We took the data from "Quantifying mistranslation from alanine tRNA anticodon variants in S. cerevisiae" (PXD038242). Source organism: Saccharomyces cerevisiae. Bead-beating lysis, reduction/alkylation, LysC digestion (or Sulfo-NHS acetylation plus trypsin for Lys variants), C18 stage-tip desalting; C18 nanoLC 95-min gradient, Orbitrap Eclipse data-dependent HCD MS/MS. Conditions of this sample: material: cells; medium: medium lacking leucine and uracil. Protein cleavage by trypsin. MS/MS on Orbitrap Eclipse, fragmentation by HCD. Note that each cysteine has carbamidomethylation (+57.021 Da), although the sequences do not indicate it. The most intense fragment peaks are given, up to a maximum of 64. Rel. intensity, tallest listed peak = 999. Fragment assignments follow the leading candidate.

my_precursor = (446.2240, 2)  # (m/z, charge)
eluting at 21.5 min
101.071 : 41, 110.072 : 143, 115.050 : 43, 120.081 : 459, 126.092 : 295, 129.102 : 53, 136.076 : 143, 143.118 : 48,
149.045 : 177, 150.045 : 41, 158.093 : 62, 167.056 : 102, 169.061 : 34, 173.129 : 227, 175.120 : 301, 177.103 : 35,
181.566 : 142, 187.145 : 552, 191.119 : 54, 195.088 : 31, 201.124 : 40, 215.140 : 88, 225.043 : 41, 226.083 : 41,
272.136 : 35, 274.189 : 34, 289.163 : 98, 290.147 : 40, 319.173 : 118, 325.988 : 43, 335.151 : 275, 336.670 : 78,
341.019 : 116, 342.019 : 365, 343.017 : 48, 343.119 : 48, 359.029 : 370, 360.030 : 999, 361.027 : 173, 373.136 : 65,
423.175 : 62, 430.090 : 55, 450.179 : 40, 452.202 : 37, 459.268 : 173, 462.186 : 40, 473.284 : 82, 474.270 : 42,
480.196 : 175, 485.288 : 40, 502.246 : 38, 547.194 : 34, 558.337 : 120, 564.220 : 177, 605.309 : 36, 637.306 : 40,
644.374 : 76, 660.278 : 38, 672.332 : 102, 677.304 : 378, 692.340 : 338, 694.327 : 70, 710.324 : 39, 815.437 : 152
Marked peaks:
  158.093 y1-NH3
  175.120 y1
  187.145 a2
  215.140 b2
  335.151 y2
  450.179 y3
  547.194 y4-NH3
  564.220 y4
  660.278 y5-NH3
  677.304 y5
Matches: {"TLLNDCR": 0.99}
Mods: only the fixed ones; Molecular formula: C35H62N12O13S; Theoretical neutral mass: 890.4280 Da; Precursor mass error: +6.1 ppm; Explained intensity: 23%; Cleavages seen: 5 of 6; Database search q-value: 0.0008; Measured neutral mass: 890.433 Da